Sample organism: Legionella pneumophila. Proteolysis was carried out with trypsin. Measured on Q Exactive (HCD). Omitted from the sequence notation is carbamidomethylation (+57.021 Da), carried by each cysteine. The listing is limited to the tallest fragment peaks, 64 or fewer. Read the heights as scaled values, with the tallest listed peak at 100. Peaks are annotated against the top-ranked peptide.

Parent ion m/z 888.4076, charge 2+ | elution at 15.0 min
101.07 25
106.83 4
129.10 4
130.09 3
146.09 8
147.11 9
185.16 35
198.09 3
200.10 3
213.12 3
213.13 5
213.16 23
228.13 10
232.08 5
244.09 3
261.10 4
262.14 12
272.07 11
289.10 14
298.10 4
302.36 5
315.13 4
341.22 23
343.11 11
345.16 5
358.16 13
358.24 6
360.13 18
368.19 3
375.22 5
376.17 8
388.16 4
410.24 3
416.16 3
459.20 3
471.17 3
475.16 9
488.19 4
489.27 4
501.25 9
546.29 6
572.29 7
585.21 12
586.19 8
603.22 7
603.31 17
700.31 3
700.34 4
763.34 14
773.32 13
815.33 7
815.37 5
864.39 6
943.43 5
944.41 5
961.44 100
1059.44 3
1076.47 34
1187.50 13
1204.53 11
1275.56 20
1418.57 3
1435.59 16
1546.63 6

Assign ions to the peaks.
y1 +K (147.11), y2 +D (262.14), y3 +L (375.22), y4 +N (489.27), y5 +G (546.29), y6 +G (603.31), y7 +C (763.34), y8 +T (864.39), y9 +P (961.44), y10 +D (1076.47), y11 +Q (1204.53), y12 +A (1275.56), y13 +C (1435.59), b2 +IV (213.16), b3 +Q (341.22), b4 +C (501.25), b5 +A (572.29), b6 +Q (700.34), b7 +D (815.37), y1-H2O (129.10), y1-NH3 (130.09), y9-H2O (943.43), y9-NH3 (944.41), y10-NH3 (1059.44), y11-NH3 (1187.50), y13-NH3 (1418.57), y14-NH3 (1546.63), y14-H2O^2 (773.32), a2 (185.16), internal-AQ (200.10), internal-VQ (228.13), internal-CA (232.08), internal-QD (244.09), internal-QC-CO (261.10), internal-QC (289.10), internal-AQD (315.13), internal-QCA (360.13), internal-VQC (388.16), internal-PTCG (416.16), internal-VQCA (459.20), internal-CAQD (475.16), internal-QCAQ (488.19), immonium Q (101.07)

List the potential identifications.
IVQCAQDPTCGGNLDK (0.99)

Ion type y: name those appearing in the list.
y1, y2, y3, y4, y5, y6, y7, y8, y9, y10, y11, y12 and y13.